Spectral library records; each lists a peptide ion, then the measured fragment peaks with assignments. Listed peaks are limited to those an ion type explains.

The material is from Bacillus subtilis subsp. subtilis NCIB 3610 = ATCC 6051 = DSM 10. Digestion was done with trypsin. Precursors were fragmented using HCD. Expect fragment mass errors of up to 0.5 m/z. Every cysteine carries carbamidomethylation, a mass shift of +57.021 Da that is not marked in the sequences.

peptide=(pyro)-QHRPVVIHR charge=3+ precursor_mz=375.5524
203.2	10 "b3^2"
213.3	14 "y3^2"
249.1	23 "b2"
251.7	38 "b4^2"
294.2	9 "y2-18"
295.2	16 "y2-17"
301.3	43 "b5^2"
312.1	70 "y2"
350.8	9 "b6^2"
360.9	9 "y6^2"
388.2	8 "b3-17"
405.2	48 "b3"
406.2	9 "b3+i"
425.2	100 "y3"
426.2	22 "y3+i"
502.3	9 "b4"
524.2	55 "y4"
525.3	11 "y4+i"
601.2	54 "b5"
602.2	16 "b5+i"
623.3	9 "y5"
700.2	32 "b6"
701.3	11 "b6+i"
720.3	10 "y6"
Confidence in the match: 99%